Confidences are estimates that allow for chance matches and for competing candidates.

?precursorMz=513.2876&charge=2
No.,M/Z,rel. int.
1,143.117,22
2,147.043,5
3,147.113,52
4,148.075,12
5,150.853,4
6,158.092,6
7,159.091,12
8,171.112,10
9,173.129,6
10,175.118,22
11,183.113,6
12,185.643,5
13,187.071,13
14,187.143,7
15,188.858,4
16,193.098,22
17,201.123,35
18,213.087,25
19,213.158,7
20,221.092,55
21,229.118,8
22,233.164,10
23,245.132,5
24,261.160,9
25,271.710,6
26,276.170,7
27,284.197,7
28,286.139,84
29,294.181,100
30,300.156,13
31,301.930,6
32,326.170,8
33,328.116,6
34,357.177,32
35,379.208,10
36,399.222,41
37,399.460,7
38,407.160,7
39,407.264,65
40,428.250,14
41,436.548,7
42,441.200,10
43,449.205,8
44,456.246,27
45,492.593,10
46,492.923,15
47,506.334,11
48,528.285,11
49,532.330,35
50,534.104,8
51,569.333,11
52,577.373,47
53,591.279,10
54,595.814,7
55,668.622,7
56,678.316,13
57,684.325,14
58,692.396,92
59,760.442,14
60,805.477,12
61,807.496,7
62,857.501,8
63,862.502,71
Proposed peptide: YGIDAVLFK (0.99)
PTMs: none; Molecular formula: C50H76N10O13; Calculated monoisotopic mass: 1024.5593 Da; Precursor mass error: +1.3 ppm; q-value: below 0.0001; From protein: Putative soluble lytic transglycosylase (mltE, Q6MNV6); Location: 575-583
Peak identities: internal GI-CO (143.117); y1 (147.113); internal GI (171.112); internal DA (187.071); a2 (193.098); internal ID-CO (201.123); internal VL (213.158); b2 (221.092); internal ID (229.118); internal LF-CO (233.164); internal LF (261.160); y2-H2O (276.170); internal AVL (284.197); internal GID (286.139); y2 (294.181); internal IDA (300.156); internal GIDA (357.177); internal IDAV (399.222); y3 (407.264); b4 (449.205); y4 (506.334); y5 (577.373); y6 (692.396); y7 (805.477); y8 (862.502)

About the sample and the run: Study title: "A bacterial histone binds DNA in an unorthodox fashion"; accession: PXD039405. The sample: organism: Bdellovibrio bacteriovorus; material: cells; extract: whole cell extract; method: Q Exactive, HCD, 120 min gradient. For digestion, trypsin was used. Dissociation method: HCD.